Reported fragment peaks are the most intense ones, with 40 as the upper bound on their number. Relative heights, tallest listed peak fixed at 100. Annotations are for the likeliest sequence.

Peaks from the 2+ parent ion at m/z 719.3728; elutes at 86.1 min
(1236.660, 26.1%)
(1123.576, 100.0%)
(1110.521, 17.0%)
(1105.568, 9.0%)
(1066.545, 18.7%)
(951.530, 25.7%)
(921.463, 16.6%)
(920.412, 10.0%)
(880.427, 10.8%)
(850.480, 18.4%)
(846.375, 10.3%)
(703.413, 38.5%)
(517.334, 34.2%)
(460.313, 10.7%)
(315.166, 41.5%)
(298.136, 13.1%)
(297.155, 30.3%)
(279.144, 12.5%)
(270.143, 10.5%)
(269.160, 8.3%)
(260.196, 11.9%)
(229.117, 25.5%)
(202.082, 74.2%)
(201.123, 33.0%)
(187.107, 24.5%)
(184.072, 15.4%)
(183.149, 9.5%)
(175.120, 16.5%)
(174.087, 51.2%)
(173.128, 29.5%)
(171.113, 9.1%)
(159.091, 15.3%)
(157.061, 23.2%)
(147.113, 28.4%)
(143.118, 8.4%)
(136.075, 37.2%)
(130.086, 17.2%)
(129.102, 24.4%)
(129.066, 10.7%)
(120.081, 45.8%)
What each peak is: 147.113 y1 +K, 260.196 y2 +I, 460.313 y4 +SL, 517.334 y5 +G, 703.413 y6 +W, 850.480 y7 +F, 951.530 y8 +T, 1066.545 y9 +D, 1123.576 y10 +G, 1236.660 y11 +L, 202.082 b2 +NS, 315.166 b3 +L, 129.102 y1-18, 130.086 y1-17, 1105.568 y10-18, 184.072 b2-18, 297.155 b3-18, 298.136 b3-17, 174.087 a2, 143.118 internal LG-28, 171.113 internal LG, 173.128 internal SL-28, 201.123 internal SL, 120.081 imm(F), 159.091 imm(W)
Hits:
1) NSLGDTFWGSLIK, 0.99
Mods: none | Formula: C66H100N16O20 | Calculated monoisotopic mass: 1436.7300 Da | Precursor error: +0.7 ppm | Backbone bonds with an ion: 10 of 12 | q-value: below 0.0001 | Organism: Ectocarpus siliculosus | Observed mass: 1436.731 Da | Residues whose order the peaks leave open: N1-S2, S10-L11

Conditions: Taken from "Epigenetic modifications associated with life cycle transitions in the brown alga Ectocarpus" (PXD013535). This sample is of Ectocarpus siliculosus origin. The sample: strain: Ec32; material: histones from isolated nuclei; extract: acid-extracted histones, SDS-PAGE gel band, protease digest. Proteins were subjected to digestion with trypsin. Acquisition details: instrument Q Exactive HF-X, fragmentation HCD.